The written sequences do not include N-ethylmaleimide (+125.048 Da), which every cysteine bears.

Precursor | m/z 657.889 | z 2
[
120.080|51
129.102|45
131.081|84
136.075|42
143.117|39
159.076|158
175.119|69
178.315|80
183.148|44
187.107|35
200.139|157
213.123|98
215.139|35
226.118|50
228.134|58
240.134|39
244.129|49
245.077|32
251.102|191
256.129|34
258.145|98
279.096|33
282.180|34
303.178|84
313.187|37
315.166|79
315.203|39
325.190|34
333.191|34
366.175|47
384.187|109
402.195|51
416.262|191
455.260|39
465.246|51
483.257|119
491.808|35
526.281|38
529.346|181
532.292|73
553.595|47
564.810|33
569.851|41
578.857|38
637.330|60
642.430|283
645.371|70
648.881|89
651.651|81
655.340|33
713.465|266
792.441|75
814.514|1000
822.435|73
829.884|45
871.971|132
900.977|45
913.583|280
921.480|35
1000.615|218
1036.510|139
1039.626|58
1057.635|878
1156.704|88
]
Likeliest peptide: SAVGSVTALILQR (prob. 0.99)
Intensity explained: 69%
Bond coverage: 11 of 12
Order not fixed by the main ion series: S1-A2
Annotated peaks: 814.514 = y7+, 1057.635 = y10+, 642.430 = y5+, 913.583 = y8+, 713.465 = y6+, 1000.615 = y9+, 416.262 = y3+, 529.346 = y4+, 159.076 = b2+, 483.257 = b6-H2O+, 384.187 = b5-H2O+, 258.145 = b3+, 648.881 = p-H2O++, 1156.704 = y11+, 303.178 = y2+, 131.081 = a2+, 315.166 = b4+, 175.119 = y1+, 228.134 = internal AVG, 1039.626 = y10-H2O+, 402.195 = b5+, 226.118 = internal VGS-H2O, 244.129 = internal VGS, 569.851 = y11-H2O++, 240.134 = b3-H2O+, 578.857 = y11++, 187.107 = internal SV, 491.808 = y9-H2O++, 655.340 = b8-H2O+

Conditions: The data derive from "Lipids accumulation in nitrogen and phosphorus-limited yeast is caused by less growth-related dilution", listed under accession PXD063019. Species in the dataset: Yarrowia lipolytica and Rhodotorula toruloides. The protease used was trypsin. Tandem mass spectra were obtained by HCD.